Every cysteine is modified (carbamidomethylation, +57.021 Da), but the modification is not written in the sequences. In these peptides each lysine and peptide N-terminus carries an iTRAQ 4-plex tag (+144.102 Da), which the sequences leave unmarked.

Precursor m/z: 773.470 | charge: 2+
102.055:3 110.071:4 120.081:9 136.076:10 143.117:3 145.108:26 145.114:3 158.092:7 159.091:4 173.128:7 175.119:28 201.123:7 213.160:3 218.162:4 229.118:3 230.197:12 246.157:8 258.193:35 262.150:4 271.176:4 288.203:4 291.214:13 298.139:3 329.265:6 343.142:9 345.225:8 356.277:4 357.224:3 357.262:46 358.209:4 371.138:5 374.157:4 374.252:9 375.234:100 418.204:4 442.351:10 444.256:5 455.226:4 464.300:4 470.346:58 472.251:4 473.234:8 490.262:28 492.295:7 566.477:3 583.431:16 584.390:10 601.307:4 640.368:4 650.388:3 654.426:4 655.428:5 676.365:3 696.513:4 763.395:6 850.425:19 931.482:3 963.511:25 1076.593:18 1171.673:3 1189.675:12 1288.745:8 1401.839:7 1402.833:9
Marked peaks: 145.108 (tag ion); 158.092 (y1-NH3); 173.128 (int LS-CO); 175.119 (y1); 201.123 (int LS); 213.160 (int VL); 230.197 (a1); 258.193 (b1); 271.176 (y2-NH3); 288.203 (y2); 329.265 (a2); 357.224 (y3-H2O); 357.262 (b2); 358.209 (y3-NH3); 375.234 (y3); 442.351 (a3); 470.346 (b3); 472.251 (y4-H2O); 473.234 (y4-NH3); 490.262 (y4); 583.431 (b4); 676.365 (y6); 696.513 (b5); 763.395 (y7); 850.425 (y8); 963.511 (y9); 1076.593 (y10); 1171.673 (y11-H2O); 1189.675 (y11); 1288.745 (y12)
Best match: LVLLLSSSVN(deam)SLR
Estimated probability: 99%
PTMs: deamidation on N10 | Calculated monoisotopic mass: 1544.9259 Da | Matched intensity: 74% | Order not shown by the fragments: S8-V9

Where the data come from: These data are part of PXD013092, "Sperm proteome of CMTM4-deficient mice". organism=Mus musculus. Sample conditions: material: sperm; itraq mix: Cmtm4 knockout and wild type. Protein digestion was performed with trypsin. MS/MS acquired on Q Exactive.